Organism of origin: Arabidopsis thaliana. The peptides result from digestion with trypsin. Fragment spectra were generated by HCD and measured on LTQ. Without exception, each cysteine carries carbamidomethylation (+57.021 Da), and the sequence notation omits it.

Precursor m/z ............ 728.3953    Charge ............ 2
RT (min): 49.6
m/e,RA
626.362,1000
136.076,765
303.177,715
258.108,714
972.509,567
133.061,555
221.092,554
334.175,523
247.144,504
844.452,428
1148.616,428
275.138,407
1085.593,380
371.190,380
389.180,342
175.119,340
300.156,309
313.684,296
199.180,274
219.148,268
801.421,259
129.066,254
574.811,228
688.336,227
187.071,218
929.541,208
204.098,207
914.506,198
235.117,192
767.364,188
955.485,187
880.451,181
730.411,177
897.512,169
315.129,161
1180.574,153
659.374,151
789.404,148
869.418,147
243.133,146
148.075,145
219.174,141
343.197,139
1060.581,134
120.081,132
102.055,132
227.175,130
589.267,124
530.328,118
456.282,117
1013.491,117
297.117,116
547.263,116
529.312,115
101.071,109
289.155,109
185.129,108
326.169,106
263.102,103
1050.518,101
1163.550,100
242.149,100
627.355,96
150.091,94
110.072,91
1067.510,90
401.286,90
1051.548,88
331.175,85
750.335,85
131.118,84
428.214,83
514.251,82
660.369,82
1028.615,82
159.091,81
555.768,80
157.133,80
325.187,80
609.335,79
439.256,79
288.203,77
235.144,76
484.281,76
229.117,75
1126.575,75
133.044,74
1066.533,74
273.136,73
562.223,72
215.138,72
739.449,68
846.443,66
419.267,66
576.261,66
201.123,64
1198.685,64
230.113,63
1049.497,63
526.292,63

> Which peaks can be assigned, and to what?
mz,ion
258.108,b3
972.509,y8
844.452,y7
1085.593,y9
371.190,b4
175.119,y1
300.156,int(GEL)
129.066,b2
955.485,y8-NH3
730.411,y6
315.129,int(NAE)
659.374,y5
343.197,a4
102.055,immonium E
530.328,y4
456.282,a5
297.117,int(NAE-H2O)
101.071,a2
401.286,y3
288.203,y2
484.281,b5
1198.685,y10
230.113,a3

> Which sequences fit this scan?
AGELLQNAEELIR
Estimated confidence: very strong

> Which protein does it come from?
T-complex protein 1 subunit theta (CCT8, Q94K05), residues 108 to 120.

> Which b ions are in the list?
b2, b3, b4 and b5.

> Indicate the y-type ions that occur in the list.
y1, y2, y3, y4, y5, y6, y7, y8, y9 and y10.

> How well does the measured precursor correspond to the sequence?
Theoretical m/z = 728.3937, thus error = +2.2 ppm.